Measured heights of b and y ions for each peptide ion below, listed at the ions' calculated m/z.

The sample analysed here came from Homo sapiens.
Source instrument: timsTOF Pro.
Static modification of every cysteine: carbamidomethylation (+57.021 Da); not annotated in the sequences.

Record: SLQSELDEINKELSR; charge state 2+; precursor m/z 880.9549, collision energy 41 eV
329.1819 [100] "b3" | 375.2350 [89] "y3" | 504.2776 [68] "y4" | 545.2566 [85] "b5" | 632.3726 [23] "y5"
658.3406 [95] "b6" | 746.4155 [42] "y6" | 859.4996 [60] "y7" | 988.5422 [63] "y8" | 1103.5691 [61] "y9"
1129.5371 [51] "b10" | 1216.6532 [53] "y10" | 1257.6321 [43] "b11" | 1345.6958 [55] "y11" | 1432.7278 [23] "y12"

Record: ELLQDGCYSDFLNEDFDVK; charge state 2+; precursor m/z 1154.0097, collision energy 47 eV
356.2180 [28] "b3" | 361.2082 [52] "y3" | 508.2766 [55] "y4" | 599.3035 [36] "b5" | 623.3035 [28] "y5"
752.3461 [63] "y6" | 816.3557 [100] "b7" | 866.3890 [45] "y7" | 979.4731 [41] "y8" | 1441.6304 [71] "b12"
1491.6638 [20] "y12"

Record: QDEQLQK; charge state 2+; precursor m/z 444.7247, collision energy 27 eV
275.1714 [43] "y2" | 373.1354 [35] "b3" | 388.2554 [41] "y3" | 516.3140 [25] "y4" | 614.2780 [100] "b5"
645.3566 [38] "y5" | 760.3835 [42] "y6"

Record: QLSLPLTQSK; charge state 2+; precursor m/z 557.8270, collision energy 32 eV
242.1499 [39] "b2" | 539.3188 [48] "b5" | 576.3351 [54] "y5" | 673.3879 [100] "y6" | 786.4720 [38] "y7"
873.5040 [40] "y8"

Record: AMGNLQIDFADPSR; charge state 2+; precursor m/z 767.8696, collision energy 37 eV
260.1064 [17] "b3" | 262.1510 [7] "y2" | 359.2037 [93] "y3" | 374.1493 [33] "b4" | 474.2307 [26] "y4"
487.2333 [21] "b5" | 545.2678 [22] "y5" | 615.2919 [15] "b6" | 692.3362 [31] "y6" | 728.3760 [31] "b7"
807.3632 [85] "y7" | 843.4029 [20] "b8" | 920.4472 [100] "y8" | 990.4713 [19] "b9" | 1048.5059 [65] "y9"
1061.5084 [14] "b10" | 1161.5898 [16] "y10" | 1176.5354 [15] "b11" | 1332.6543 [25] "y12" | 1360.6202 [10] "b13"
1463.6947 [10] "y13"

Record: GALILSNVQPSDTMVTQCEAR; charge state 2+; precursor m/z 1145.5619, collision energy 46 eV
242.1499 [100] "b3" | 246.1561 [80] "y2" | 355.2340 [67] "b4" | 468.3181 [48] "b5" | 535.2293 [52] "y4"
555.3501 [59] "b6" | 663.2879 [92] "y5" | 669.3930 [40] "b7" | 764.3356 [99] "y6" | 768.4614 [48] "b8"
863.4040 [31] "y7" | 896.5200 [55] "b9" | 994.4445 [28] "y8" | 1095.4922 [28] "y9" | 1195.6317 [53] "b12"
1394.6039 [56] "y12" | 1522.6625 [27] "y13"

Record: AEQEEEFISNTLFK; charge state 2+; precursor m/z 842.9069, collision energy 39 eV
201.0870 [69] "b2" | 294.1812 [37] "y2" | 329.1456 [40] "b3" | 407.2653 [69] "y3" | 458.1881 [39] "b4"
508.3130 [48] "y4" | 587.2308 [100] "b5" | 622.3559 [84] "y5" | 709.3879 [18] "y6" | 716.2733 [86] "b6"
822.4720 [89] "y7" | 863.3417 [59] "b7" | 969.5404 [96] "y8" | 976.4258 [35] "b8" | 1063.4579 [24] "b9"
1098.5830 [55] "y9" | 1227.6256 [52] "y10" | 1278.5485 [24] "b11" | 1356.6682 [64] "y11" | 1484.7268 [26] "y12"
1538.7009 [12] "b13"

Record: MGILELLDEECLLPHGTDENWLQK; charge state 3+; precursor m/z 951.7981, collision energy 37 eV
302.1533 [81] "b3" | 544.2800 [46] "b5" | 657.3640 [73] "b6" | 662.8177 [81] "y11²⁺" | 719.3597 [60] "y12²⁺"
770.4481 [22] "b7" | 775.9017 [57] "y13²⁺" | 882.4390 [16] "b15²⁺" | 885.4750 [63] "b8" | 1014.5176 [79] "b9"
1042.4731 [66] "y17²⁺" | 1099.0151 [100] "y18²⁺" | 1155.5571 [69] "y19²⁺" | 1220.0785 [51] "y20²⁺" | 1227.5753 [45] "y10"
1276.6205 [36] "y21²⁺" | 1324.6281 [35] "y11"

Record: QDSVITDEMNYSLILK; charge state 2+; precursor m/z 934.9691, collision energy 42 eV
331.1248 [100] "b3" | 373.2809 [68] "y3" | 430.1932 [53] "b4" | 486.3650 [61] "y4" | 543.2773 [46] "b5"
573.3970 [84] "y5" | 644.3250 [51] "b6" | 736.4603 [23] "y6" | 759.3519 [57] "b7" | 850.5033 [27] "y7"
888.3945 [41] "b8" | 981.5438 [16] "y8" | 1110.5863 [54] "y9" | 1225.6133 [56] "y10" | 1326.6610 [36] "y11"
1439.7450 [37] "y12" | 1496.6573 [47] "b13" | 1538.8135 [27] "y13" | 1625.8455 [14] "y14"

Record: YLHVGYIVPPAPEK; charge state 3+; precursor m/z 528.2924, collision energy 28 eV
373.2082 [73] "y3" | 414.2136 [33] "b3" | 444.2453 [37] "y4" | 513.2820 [49] "b4" | 541.2980 [44] "y5"
570.3035 [68] "b5" | 570.3160 [26] "b10²⁺" | 638.3508 [99] "y6" | 733.3668 [73] "b6" | 846.4509 [100] "b7"
945.5193 [38] "b8"

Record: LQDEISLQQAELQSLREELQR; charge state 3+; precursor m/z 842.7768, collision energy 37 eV
486.2195 [92] "b4" | 599.3035 [78] "b5" | 686.3356 [56] "b6" | 920.9974 [80] "y15²⁺" | 927.4782 [100] "b8"
964.5134 [52] "y16²⁺" | 1021.0555 [48] "y17²⁺" | 1030.5640 [70] "y8" | 1055.5367 [79] "b9" | 1143.0902 [96] "y19²⁺"
1255.6165 [90] "b11"

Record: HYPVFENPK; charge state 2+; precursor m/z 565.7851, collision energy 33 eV
244.1656 [6] "y2" | 301.1295 [68] "b2" | 358.2085 [55] "y3" | 487.2511 [56] "y4" | 497.2507 [73] "b4"
634.3195 [9] "y5" | 644.3191 [64] "b5" | 733.3879 [65] "y6" | 773.3617 [35] "b6" | 830.4407 [100] "y7"
887.4046 [48] "b7" | 993.5040 [47] "y8"